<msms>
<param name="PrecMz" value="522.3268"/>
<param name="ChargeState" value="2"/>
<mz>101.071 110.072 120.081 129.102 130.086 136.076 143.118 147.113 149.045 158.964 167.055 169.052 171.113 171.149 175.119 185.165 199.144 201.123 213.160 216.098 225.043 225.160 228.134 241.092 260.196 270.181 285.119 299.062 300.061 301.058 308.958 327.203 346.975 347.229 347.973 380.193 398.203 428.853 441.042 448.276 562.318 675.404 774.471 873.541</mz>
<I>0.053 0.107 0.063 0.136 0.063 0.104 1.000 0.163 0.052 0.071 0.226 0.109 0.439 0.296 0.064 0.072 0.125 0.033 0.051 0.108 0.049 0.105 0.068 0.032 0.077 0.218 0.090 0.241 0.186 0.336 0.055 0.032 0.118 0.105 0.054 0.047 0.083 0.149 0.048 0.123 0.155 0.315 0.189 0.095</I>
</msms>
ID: GIVVLNTSLK [0.99]
PTMs: none | Chemical formula: C47H86N12O14 | Theoretical neutral mass: 1042.6386 Da
Identified fragments:
147.113 y1
260.196 y2
347.229 y3
448.276 y4
562.318 y5
675.404 y6
774.471 y7
873.541 y8
171.113 b2
270.181 b3
129.102 y1-H2O
130.086 y1-NH3
143.118 a2
171.149 int. VV-CO
185.165 int. IV-CO
199.144 int. VV
201.123 int. SL
213.160 int. IV
216.098 int. NT
228.134 int. LN
327.203 int. VLN

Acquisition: The sample was obtained from Rattus norvegicus. Peptides were generated by digestion with trypsin.